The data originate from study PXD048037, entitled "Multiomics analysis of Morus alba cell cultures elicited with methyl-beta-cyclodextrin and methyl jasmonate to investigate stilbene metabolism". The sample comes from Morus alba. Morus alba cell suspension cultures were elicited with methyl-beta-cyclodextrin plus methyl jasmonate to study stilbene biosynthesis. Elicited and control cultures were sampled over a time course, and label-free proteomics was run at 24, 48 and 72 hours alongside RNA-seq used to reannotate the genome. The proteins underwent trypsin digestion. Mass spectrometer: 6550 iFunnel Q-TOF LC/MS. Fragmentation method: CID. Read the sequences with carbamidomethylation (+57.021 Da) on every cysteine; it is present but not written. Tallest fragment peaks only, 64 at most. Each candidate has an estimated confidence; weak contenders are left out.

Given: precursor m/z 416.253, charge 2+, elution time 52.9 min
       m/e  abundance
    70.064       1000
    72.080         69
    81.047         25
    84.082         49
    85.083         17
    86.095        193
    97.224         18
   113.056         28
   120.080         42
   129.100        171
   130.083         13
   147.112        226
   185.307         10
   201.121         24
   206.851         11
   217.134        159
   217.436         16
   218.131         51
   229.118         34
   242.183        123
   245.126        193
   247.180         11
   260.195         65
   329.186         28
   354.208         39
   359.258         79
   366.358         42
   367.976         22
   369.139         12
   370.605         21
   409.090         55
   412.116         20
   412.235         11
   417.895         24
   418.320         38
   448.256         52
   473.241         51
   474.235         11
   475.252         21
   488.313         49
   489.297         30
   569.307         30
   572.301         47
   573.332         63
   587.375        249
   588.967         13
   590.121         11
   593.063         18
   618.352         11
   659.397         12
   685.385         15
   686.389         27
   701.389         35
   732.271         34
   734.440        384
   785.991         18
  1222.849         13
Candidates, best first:
#1 PFVEVLK, 90%
Modifications: none
Chemical formula: C41H66N8O10
Matched intensity: 79%
Bonds covered: 6 of 6
Observed mass: 830.491 Da
Fragment ions: 70.064 is imm P | 72.080 is imm V | 84.082 is imm K-NH3 | 86.095 is imm L/I | 120.080 is imm F | 129.100 is y1-H2O | 130.083 is y1-NH3 | 147.112 is y1 | 201.121 is internal VE-CO | 217.134 is a2 | 229.118 is internal VE | 242.183 is y2-H2O | 245.126 is b2 | 260.195 is y2 | 359.258 is y3 | 473.241 is b4 | 475.252 is internal FVEV | 488.313 is y4 | 572.301 is b5 | 587.375 is y5 | 685.385 is b6 | 734.440 is y6